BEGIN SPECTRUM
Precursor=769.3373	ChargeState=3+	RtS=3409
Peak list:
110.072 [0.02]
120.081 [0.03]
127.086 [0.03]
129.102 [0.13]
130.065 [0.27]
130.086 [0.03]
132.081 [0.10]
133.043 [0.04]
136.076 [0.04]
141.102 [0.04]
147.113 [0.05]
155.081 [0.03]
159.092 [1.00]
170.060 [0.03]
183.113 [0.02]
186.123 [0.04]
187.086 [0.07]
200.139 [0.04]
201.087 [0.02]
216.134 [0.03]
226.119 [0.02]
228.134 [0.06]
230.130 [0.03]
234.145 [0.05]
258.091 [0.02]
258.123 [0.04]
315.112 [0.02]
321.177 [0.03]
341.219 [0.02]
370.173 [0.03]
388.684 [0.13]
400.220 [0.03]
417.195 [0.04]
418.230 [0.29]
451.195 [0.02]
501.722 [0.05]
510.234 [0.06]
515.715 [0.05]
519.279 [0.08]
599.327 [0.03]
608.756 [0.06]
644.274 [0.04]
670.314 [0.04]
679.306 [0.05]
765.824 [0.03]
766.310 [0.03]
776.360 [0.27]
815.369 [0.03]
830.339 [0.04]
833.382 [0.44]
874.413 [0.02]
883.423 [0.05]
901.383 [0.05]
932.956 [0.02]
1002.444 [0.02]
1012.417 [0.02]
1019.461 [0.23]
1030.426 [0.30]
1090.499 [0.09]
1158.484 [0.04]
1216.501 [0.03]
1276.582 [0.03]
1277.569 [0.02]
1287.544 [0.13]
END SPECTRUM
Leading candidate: KGGPGSE[Carbamidomethyl]C[Carbamidomethyl]AEWAWGPC[Carbamidomethyl]TPSSK, very low / K[Carbamidomethyl]GGPGSEC[Carbamidomethyl]AEWAWGPC[Carbamidomethyl]TPSSK, very low / [Carbamidomethyl]-KGGPGSEC[Carbamidomethyl]AEWAWGPC[Carbamidomethyl]TPSSK, very low
The fragments leave the site open.
Peak annotations under the best match: 147.113 is y1+, 234.145 is y2+, 321.177 is y3+, 418.230 is y4+, 519.279 is y5+, 679.306 is y6+, 776.360 is y7+, 388.684 is y7++, 833.382 is y8+, 417.195 is y8++, 1019.461 is y9+, 510.234 is y9++, 1090.499 is y10+, 1276.582 is y11+, 186.123 is b2+, 670.314 is b7+, 830.339 is b8+, 901.383 is b9+, 451.195 is b9++, 1030.426 is b10+, 515.715 is b10++, 1216.501 is b11+, 608.756 is b11++, 1287.544 is b12+, 644.274 is b12++, 765.824 is b14++, 129.102 is y1-H2O+, 130.086 is y1-NH3+, 216.134 is y2-H2O+, 400.220 is y4-H2O+, 815.369 is y8-H2O+, 501.722 is y9-NH3++, 226.119 is b3-NH3+, 1012.417 is b10-H2O+, 127.086 is int(GP-CO), 155.081 is int(GP), 201.087 is int(AE), 230.130 is int(WA-CO), 258.091 is int(PC[Carbamidomethyl]), 258.123 is int(WA), 315.112 is int(GPC[Carbamidomethyl]), 133.043 is imm C(cam), 159.092 is imm W

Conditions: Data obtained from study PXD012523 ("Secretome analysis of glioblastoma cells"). organism=Homo sapiens. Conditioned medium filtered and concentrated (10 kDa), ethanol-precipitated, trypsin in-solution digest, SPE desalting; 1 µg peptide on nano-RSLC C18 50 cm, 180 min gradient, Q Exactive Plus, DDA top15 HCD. Digest: trypsin. The fragmentation method was HCD.